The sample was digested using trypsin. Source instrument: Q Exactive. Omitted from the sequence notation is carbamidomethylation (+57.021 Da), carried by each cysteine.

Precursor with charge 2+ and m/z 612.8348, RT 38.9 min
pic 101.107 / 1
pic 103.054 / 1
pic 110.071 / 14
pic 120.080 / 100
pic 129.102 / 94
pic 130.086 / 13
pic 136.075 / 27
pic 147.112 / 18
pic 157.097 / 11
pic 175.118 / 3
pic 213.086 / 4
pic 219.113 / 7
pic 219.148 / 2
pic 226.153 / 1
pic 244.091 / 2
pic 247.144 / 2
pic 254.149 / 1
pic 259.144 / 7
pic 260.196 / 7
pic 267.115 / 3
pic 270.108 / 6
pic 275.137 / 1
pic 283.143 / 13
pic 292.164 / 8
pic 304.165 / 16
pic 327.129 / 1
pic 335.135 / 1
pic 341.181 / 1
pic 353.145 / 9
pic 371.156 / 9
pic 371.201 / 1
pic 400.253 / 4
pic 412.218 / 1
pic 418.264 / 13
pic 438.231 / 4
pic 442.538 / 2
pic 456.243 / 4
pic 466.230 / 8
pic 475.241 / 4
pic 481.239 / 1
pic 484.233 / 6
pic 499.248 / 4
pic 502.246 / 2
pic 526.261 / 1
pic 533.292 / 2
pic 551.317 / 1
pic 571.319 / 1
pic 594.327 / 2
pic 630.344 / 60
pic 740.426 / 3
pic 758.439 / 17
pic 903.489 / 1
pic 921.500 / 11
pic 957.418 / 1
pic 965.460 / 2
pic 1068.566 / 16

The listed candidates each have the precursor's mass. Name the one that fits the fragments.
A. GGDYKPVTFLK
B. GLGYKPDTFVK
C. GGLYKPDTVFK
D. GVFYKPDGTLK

Answer: D (GVFYKPDGTLK). Number of matched b and y ions: 3 for A, 1 for B, 1 for C and 10 for D.

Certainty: secure, 99%
Peak labels:
147.112,y1
260.196,y2
418.264,y4
533.292,y5
630.344,y6
758.439,y7
921.500,y8
1068.566,y9
157.097,b2
304.165,b3
130.086,y1-17
400.253,y4-18
740.426,y7-18
903.489,y8-18
129.102,a2
213.086,int. PD
219.148,int. VF-28
226.153,int. KP
247.144,int. VF
270.108,int. PDG
292.164,int. YK
341.181,int. KPD
371.156,int. PDGT
101.107,imm K
120.080,imm F
136.075,imm Y